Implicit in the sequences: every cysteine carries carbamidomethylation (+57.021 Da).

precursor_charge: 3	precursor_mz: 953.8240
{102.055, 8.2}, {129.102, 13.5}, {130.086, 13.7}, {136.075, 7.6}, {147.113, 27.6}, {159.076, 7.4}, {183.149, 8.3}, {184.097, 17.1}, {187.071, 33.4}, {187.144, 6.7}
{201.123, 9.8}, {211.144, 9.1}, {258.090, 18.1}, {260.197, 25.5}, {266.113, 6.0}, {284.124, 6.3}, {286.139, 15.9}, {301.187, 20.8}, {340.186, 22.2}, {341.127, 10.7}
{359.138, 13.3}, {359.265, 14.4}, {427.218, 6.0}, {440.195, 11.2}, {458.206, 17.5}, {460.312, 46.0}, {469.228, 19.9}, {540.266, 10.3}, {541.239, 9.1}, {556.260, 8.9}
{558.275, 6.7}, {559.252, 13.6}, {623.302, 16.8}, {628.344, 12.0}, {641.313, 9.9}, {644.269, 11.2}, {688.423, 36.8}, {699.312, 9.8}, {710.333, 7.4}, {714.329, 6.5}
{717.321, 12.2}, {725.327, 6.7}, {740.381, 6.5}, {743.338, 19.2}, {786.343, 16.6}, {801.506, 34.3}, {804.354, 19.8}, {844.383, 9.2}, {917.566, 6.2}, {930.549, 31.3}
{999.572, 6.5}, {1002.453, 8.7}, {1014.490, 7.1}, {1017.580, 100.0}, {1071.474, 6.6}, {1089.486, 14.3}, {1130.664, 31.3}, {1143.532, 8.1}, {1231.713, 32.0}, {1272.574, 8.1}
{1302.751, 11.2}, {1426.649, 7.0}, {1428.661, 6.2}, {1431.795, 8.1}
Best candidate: GEVPCTVTSASPLEEATLSELK[+100.0160]TVLK, 0.90
Formula: C123H207N29O46S
Monoisotopic mass: 2858.4471 Da
Precursor error: +1.1 ppm
Matched intensity: 76%
Bonds covered: 19 of 25
Fragment ions: y1 +K 147.113, y2 +L 260.197, y3 +V 359.265, y4 +T 460.312, y5 +K[+100.0160] 688.423, y6 +L 801.506, y7 +E 930.549, y8 +S 1017.580, y9 +L 1130.664, y10 +T 1231.713, y11 +A 1302.751, y12 +E 1431.795, b2 +GE 187.071, b3 +V 286.139, b6 +PCT 644.269, b7 +V 743.338, b8 +T 844.383, b10 +SA 1002.453, b11 +S 1089.486, b14 +PLE 1428.661, y1-18 129.102, y1-17 130.086, y8-18 999.572, b7-18 725.327, b11-18 1071.474, a2 159.076, internal PL-28 183.149, internal TV 201.123, internal PL 211.144, internal PC 258.090, internal PLE 340.186, internal PCT-18 341.127, internal PCT 359.138, internal SPLE 427.218, internal VPCT 458.206, internal PLEE 469.228, internal PLEEA 540.266, internal SELK[+100.0160] 558.275, internal PCTVT 559.252, internal PLEEAT 641.313, imm. E 102.055

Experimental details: The sample was prepared from Homo sapiens. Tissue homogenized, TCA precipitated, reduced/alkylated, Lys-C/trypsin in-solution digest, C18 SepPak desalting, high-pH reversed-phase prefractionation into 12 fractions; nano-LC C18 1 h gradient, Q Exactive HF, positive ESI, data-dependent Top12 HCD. Sample conditions: material: right atrium biopsy; clinical group: mitral valve regurgitation; fraction: 4. The peptides result from digestion with trypsin. MS/MS fragmentation: HCD.